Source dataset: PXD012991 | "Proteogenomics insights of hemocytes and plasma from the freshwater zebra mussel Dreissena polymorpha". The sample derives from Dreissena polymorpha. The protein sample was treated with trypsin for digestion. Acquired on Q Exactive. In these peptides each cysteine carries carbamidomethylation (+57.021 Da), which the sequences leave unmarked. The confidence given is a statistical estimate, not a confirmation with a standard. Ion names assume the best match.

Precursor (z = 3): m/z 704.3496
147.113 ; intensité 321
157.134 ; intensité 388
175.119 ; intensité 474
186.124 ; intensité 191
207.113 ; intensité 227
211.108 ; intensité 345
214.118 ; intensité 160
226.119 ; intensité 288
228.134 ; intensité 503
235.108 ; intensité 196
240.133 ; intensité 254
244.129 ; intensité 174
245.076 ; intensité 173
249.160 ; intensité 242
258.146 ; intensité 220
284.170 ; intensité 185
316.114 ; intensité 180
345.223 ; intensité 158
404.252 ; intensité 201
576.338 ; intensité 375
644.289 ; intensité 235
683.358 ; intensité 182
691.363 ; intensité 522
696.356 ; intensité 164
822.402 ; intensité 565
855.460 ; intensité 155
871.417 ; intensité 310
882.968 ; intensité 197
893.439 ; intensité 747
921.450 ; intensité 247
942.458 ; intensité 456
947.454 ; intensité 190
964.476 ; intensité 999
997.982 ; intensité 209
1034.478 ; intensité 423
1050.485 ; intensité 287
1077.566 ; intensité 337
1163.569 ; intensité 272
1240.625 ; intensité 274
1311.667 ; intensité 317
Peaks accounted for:
147.11  y1
404.25  y3
576.34  y5
691.36  y6
822.40  y7
893.44  y8
964.48  y9
1077.57  y10
1240.63  y11
1311.67  y12
942.46  y17 2+
228.13  b2
871.42  b8
1034.48  b9
258.15  y2-H2O
947.45  y9-NH3
997.98  y18-NH3 2+
211.11  b2-NH3
207.11  int(AY-CO)
235.11  int(AY)
245.08  int(DE)
316.11  int(DEA)
Putative peptide: VQDEAEKAYIAAMDTAKEK - 99%
Modifications: none
Chemical formula: C90H147N23O33S
Monoisotopic mass: 2110.0252 Da
Precursor error: +0.8 ppm
Intensity explained: 66%
Cleavages seen: 11 of 18
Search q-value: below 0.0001
From protein: 14-3-3 domain-containing protein (DPMN_189858, A0A9D4IB75)
Protein positions: 148-166
Species: Dreissena polymorpha
Precursor neutral mass: 2110.027 Da